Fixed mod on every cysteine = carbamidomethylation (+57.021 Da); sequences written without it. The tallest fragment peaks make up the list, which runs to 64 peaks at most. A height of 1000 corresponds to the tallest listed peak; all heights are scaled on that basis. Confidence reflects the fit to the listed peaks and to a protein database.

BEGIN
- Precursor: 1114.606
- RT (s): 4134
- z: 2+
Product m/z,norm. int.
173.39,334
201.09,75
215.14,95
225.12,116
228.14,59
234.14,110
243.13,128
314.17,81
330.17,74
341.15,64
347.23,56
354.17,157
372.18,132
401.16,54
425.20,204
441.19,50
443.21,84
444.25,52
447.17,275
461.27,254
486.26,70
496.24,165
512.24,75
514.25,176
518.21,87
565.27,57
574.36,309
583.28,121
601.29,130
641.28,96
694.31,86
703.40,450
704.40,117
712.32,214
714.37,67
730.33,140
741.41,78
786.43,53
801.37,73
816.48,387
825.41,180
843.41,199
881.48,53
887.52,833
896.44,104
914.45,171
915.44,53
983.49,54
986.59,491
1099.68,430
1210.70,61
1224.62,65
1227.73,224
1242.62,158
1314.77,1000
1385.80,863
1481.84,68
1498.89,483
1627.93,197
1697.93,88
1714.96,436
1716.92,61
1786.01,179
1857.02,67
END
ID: ELEAASELASQLVALEINLSK
Est. probability: 0.99
Elemental formula: C97H166N24O35
Calculated monoisotopic mass: 2227.1947 Da
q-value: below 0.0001
From protein: Large ribosomal subunit protein bL9 (rplI, A0A0D8FVP4)
Residues: 61-81
Organism: Ferrimicrobium acidiphilum
Precursor neutral mass: 2227.197 Da
Labelled peaks: int(EA) 201.09, a2 215.14, b2-H2O 225.12, int(IN) 228.14, y2 234.14, b2 243.13, int(LEA) 314.17, int(SEL) 330.17, y3 347.23, b3-H2O 354.17, b3 372.18, b4-H2O 425.20, b4 443.21, y4-NH3 444.25, y4 461.27, a5 486.26, b5-H2O 496.24, b5 514.25, y5 574.36, b6-H2O 583.28, b6 601.29, y6 703.40, b7-H2O 712.32, b7 730.33, y7 816.48, b8-H2O 825.41, b8 843.41, y8 887.52, b9-H2O 896.44, b9 914.45, y9 986.59, y10 1099.68, y11-NH3 1210.70, b12-H2O 1224.62, y11 1227.73, b12 1242.62, y12 1314.77, y13 1385.80, y14 1498.89, y15 1627.93, y16-NH3 1697.93, y16 1714.96, y17 1786.01, y18 1857.02

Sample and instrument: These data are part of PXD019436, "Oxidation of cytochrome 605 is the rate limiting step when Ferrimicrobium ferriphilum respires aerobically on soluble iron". organism=Ferrimicrobium acidiphilum DSM 19497. Conditions of this sample: run type: fraction series; strain: DSM 19497; material: cells; fraction: basic reverse phase fraction 01. Protein digestion was performed with trypsin. Fragmentation was carried out by HCD, with Orbitrap Fusion as the instrument.